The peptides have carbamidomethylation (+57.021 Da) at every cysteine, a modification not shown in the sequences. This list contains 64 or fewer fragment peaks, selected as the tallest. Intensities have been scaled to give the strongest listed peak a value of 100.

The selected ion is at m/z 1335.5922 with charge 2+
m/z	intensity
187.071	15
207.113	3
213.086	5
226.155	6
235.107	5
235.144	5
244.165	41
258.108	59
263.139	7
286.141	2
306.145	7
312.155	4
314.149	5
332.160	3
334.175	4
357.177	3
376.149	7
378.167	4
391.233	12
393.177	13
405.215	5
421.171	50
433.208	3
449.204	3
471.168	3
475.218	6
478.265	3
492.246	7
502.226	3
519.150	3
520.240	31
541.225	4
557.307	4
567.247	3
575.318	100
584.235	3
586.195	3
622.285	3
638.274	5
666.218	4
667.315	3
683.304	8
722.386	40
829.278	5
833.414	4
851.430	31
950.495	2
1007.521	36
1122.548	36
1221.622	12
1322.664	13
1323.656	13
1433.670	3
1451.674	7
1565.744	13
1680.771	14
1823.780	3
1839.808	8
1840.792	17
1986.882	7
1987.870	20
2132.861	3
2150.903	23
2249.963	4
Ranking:
1) DAAYVYFCDNETVDGVEFPSFPK - 99%
Formula: C122H168N26O40S; Monoisotopic mass: 2669.1632 Da; Precursor mass error: +2.5 ppm; Share of listed intensity explained: 84%; Cleavages seen: 19 of 22; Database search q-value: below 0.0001; Protein: phosphoserine transaminase (SMACR_04494, A0A8S9A163)
Fragment annotation: 187.071 -> b2; 207.113 -> int. AY-CO; 226.155 -> y2-H2O; 235.107 -> int. AY; 235.144 -> int. YV-CO; 244.165 -> y2; 258.108 -> b3; 263.139 -> int. YV; 286.141 -> int. GVE; 306.145 -> int. AAY; 314.149 -> int. FPS-H2O; 332.160 -> int. FPS; 334.175 -> int. AYV; 391.233 -> y3; 393.177 -> a4; 405.215 -> int. AAYV; 421.171 -> b4; 433.208 -> int. GVEF; 471.168 -> int. YFC; 478.265 -> y4; 492.246 -> a5; 502.226 -> b5-H2O; 519.150 -> int. CDNE; 520.240 -> b5; 557.307 -> y5-H2O; 575.318 -> y5; 586.195 -> int. YFCD; 683.304 -> b6; 722.386 -> y6; 833.414 -> y7-H2O; 851.430 -> y7; 950.495 -> y8; 1007.521 -> y9; 1122.548 -> y10; 1221.622 -> y11; 1322.664 -> y12; 1565.744 -> y14; 1680.771 -> y15; 1823.780 -> y16-NH3; 1840.792 -> y16; 1987.870 -> y17

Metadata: The sample originates from Sordaria macrospora. The digesting enzyme was trypsin.